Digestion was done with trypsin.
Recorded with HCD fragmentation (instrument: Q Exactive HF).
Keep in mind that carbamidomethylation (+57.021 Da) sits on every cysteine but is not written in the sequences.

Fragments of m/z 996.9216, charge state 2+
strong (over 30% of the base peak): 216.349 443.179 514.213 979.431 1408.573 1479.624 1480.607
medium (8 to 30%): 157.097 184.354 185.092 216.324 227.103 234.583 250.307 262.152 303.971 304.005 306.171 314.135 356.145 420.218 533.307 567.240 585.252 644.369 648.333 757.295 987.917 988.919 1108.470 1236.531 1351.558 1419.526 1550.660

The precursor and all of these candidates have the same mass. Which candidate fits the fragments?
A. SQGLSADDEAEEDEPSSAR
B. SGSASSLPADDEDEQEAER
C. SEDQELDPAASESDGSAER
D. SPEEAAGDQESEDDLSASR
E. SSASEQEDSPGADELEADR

The answer is D. Count the b and y ions that match: 1 for A, 0 for B, 0 for C, 17 for D and 0 for E.

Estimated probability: 0.99
Identified fragments:
1408.573	y13
1479.624	y14
514.213	b5
979.431	y9
443.179	b4
1550.660	y15
585.252	b6
420.218	y4
157.097	a2
1108.470	y10
1351.558	y12
533.307	y5
314.135	b3
185.092	b2
1236.531	y11
262.152	y2
567.240	b6-H2O
227.103	internal PE
757.295	b8
648.333	y6
356.145	internal PEE
987.917	precursor-H2O++